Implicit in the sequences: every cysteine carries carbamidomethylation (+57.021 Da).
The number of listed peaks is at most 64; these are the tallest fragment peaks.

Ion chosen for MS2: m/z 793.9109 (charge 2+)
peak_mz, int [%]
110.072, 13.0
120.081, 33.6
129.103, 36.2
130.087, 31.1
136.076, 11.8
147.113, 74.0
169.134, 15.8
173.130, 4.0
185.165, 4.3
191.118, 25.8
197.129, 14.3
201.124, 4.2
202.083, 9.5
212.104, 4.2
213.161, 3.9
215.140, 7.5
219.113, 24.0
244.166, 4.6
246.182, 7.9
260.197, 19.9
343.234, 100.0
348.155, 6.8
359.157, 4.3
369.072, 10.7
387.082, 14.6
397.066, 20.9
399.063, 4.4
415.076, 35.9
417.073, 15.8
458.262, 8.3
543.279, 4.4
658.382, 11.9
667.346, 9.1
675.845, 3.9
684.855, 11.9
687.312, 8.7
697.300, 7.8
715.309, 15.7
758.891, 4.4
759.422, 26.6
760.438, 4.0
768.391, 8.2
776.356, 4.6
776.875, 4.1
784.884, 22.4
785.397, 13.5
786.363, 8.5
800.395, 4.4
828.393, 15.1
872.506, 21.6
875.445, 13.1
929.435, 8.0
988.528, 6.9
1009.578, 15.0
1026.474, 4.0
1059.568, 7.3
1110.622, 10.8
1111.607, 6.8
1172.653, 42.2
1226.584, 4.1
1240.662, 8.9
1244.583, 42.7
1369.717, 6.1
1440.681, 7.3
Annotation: 147.113 [y1]; 246.182 [y2]; 343.234 [y3]; 458.262 [y4]; 658.382 [y6]; 759.422 [y7]; 872.506 [y8]; 1009.578 [y9]; 1110.622 [y10]; 684.855 [y12^2]; 219.113 [b2]; 348.155 [b3]; 715.309 [b6]; 828.393 [b7]; 929.435 [b8]; 1244.583 [b11]; 1440.681 [b13]; 129.103 [y1-H2O]; 130.087 [y1-NH3]; 675.845 [y12-H2O^2]; 697.300 [b6-H2O]; 1226.584 [b11-H2O]; 191.118 [a2]; 687.312 [a6]; 800.395 [a7]; 785.397 [parent-NH3^2]; 169.134 [PV-CO internal]; 173.130 [SL-CO internal]; 197.129 [PV internal]; 201.124 [SL internal]; 215.140 [LT internal]; 110.072 [imm. H]; 120.081 [imm. F]
Hits:
1. AFEETHLTSLDPVK [99%]
Calculated monoisotopic mass: 1585.7988 Da
Error: +5.3 ppm
Cleavages seen: 11 of 13
Taxon: Homo sapiens
Measured neutral mass: 1585.807 Da
Residues whose order the peaks leave open: A1-F2, S9-L10

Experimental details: This one is from Homo sapiens. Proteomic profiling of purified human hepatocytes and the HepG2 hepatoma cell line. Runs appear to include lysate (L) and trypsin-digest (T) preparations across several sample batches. Conditions of this sample: method: Q Exactive, LC-MS/MS. Fragmented using HCD.